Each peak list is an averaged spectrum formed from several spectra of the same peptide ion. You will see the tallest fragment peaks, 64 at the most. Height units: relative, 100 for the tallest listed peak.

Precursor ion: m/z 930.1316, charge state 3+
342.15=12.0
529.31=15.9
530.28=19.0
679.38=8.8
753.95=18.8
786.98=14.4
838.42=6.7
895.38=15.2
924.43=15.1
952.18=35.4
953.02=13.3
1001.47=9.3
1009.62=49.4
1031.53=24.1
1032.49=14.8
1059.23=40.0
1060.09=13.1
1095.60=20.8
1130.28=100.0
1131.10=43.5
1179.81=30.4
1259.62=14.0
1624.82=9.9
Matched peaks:
530.28 b5
679.38 y5
753.95 y21(3+)
786.98 y22(3+)
924.43 precursor-18(3+)
952.18 y17(2+)
1009.62 y18(2+)
1031.53 y9
1032.49 y9+i
1059.23 y19(2+)
1130.28 y21(2+)
1179.81 y22(2+)
1259.62 y11
Suggested sequence: ATEEVAAVDAHAHNLVEHGSAFPFLR, 90%
Chemical formula: C124H186N36O38
Monoisotopic mass: 2787.3729 Da
Cleavages seen: 8 of 25

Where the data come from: Organism: Zea mays. For these spectra the fragmentation method was HCD. Expect fragment mass errors of up to 0.5 m/z.